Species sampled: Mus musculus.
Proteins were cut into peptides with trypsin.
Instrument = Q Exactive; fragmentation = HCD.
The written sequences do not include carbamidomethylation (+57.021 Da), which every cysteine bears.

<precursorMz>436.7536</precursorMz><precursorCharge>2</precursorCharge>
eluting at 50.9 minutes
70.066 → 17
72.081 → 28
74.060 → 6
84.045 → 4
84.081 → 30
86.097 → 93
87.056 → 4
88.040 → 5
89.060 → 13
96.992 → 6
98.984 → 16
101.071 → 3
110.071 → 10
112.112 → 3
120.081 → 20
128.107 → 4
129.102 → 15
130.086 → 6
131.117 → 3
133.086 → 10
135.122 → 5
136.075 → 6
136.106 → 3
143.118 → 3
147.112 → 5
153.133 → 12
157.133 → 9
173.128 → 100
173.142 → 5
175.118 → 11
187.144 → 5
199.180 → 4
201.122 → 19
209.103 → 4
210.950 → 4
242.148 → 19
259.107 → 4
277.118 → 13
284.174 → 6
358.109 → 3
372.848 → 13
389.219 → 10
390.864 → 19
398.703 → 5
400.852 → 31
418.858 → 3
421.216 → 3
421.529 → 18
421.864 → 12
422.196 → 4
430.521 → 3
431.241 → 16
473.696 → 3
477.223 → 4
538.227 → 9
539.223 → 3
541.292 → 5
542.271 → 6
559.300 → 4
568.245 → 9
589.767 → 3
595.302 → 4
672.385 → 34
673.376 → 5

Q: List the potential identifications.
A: SLIQFMK(+6)
Conf.: 99%

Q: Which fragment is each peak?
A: 84.05 (imm. Q-NH3), 86.10 (imm. L/I), 101.07 (imm. Q), 120.08 (imm. F), 135.12 (y1-H2O), 136.11 (y1-NH3), 153.13 (y1), 173.13 (a2), 201.12 (b2), 242.15 (IQ internal), 284.17 (y2), 389.22 (IQF internal), 431.24 (y3), 541.29 (y4-H2O), 542.27 (y4-NH3), 559.30 (y4), 672.39 (y5)

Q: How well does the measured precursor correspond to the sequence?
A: A theoretical m/z of 436.7539 puts the error at -0.7 ppm.

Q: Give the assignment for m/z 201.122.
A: The annotation at m/z 201.122 is b2, which stands for the first 2 residues (SL), charge 1+.

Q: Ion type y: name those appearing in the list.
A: y1, y2, y3, y4 and y5.

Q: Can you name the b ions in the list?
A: b2.